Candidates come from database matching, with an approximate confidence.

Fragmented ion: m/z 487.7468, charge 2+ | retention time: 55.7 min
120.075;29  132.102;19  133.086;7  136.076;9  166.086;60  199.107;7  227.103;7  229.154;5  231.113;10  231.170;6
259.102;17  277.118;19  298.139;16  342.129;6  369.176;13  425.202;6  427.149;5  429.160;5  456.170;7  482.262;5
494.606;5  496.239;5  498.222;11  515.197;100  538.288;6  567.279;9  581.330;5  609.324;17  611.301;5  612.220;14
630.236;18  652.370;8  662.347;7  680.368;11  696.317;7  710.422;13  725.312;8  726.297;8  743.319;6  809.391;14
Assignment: PTPEAAEFL (0.45) / LPTPEAAEF (0.40)
More than one peptide fits the precursor and some of the fragments.
Labelled peaks (first sequence): 132.102 -> y1; 567.279 -> b6; 696.317 -> b7; 199.107 -> b2; 425.202 -> b4; 496.239 -> b5

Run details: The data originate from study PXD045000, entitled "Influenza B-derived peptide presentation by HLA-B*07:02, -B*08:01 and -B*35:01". Sampled organism(s): Homo sapiens. The analysis was done without digesting the sample with a protease. The data come from Q Exactive.